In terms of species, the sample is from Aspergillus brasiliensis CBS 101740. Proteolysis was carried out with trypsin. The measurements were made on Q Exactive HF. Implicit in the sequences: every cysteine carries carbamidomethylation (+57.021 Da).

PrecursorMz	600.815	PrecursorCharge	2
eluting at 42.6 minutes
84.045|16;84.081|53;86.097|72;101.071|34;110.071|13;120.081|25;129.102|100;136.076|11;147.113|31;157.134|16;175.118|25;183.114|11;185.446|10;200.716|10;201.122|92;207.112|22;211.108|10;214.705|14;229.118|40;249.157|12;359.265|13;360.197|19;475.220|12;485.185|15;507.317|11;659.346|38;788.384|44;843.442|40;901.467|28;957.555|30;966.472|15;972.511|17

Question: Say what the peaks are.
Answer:
y(1) 175.118
y(3) 360.197
y(4) 475.220
y(6) 659.346
y(7) 788.384
y(8) 901.467
y(9) 972.511
b(2) 229.118
b(2)-H2O 211.108
a(2) 201.122
Imm-E-H2O 84.045
Imm-L/I 86.097

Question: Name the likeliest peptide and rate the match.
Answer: EVALEAIDNAR
Probability correct: 0.99

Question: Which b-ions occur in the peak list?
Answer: b2.

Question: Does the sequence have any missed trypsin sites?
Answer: Missed cleavages: none.